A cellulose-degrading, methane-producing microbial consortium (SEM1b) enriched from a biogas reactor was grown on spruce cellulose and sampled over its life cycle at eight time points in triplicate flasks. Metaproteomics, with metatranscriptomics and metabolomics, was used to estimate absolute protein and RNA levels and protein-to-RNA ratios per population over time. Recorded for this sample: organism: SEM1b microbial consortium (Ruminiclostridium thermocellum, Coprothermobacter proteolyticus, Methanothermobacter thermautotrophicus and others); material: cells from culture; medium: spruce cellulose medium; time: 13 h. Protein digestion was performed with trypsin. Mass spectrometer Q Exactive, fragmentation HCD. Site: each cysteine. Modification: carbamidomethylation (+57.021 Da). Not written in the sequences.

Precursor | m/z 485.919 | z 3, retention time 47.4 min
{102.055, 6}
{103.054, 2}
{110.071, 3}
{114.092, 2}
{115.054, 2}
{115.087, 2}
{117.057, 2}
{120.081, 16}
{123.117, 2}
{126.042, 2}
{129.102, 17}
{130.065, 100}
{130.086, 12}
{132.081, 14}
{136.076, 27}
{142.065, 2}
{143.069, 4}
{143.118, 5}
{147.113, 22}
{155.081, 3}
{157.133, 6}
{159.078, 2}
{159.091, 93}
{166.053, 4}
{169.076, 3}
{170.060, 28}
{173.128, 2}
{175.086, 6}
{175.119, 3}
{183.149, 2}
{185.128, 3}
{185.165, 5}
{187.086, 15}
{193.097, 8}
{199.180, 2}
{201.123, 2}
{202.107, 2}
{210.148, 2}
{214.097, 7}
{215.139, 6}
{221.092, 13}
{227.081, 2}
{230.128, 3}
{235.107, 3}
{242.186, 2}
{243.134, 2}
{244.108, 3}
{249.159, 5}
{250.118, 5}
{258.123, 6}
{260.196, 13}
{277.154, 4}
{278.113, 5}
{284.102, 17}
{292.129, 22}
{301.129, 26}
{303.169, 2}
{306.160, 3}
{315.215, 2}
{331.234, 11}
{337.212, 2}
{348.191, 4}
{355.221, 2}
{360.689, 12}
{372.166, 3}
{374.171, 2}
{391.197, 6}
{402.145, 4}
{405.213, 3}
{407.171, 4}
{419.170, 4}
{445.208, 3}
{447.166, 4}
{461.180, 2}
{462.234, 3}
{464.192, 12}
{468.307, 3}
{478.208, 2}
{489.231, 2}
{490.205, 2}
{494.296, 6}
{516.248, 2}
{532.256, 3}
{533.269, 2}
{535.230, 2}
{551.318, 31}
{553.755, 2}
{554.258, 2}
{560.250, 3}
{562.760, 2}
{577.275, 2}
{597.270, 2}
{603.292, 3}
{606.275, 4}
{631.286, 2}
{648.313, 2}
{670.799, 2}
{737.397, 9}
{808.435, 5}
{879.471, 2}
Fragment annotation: y_1 (147.113), y_2 (260.196), y_3 (331.234), y_4 (494.296), y_5 (551.318), y_6 (737.397), y_7 (808.435), y_8 (879.471), b_2 (301.129), b_3 (464.192), b_4 (577.275), b_5 (648.313), y_1-H2O (129.102), y_1-NH3 (130.086), y_2-H2O (242.186), y_6-NH3++ (360.689), b_2-NH3 (284.102), b_3-NH3 (447.166), b_4-NH3 (560.250), b_5-NH3 (631.286), int LA-CO (157.133), int LA (185.128), int GY-CO (193.097), int GY (221.092), int AW-CO (230.128), int YA (235.107), int WG (244.108), int YL-CO (249.159), int NY-CO (250.118), int AW (258.123), int YL (277.154), int NY (278.113), int GYA (292.129), int YLA (348.191), int NYL (391.197), int GYAL (405.213), int WGY (407.171), int NYLA (462.234), int AWGY (478.208), imm Y (136.076), imm W (159.091)
Best match: WNYLAAWGYALK (0.99)
PTMs: none
Elemental formula: C73H98N16O16
Theoretical neutral mass: 1454.7347 Da
Backbone bonds with an ion: 10 of 11
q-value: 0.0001
Source protein: Sulfate ABC transporter, periplasmic sulfate-binding protein (Cthe_2531, A3DIF4)
Protein positions: 180-191
Protein's organism: Acetivibrio thermocellus
Precursor neutral mass: 1454.735 Da
Stretches of unproven order: W1-N2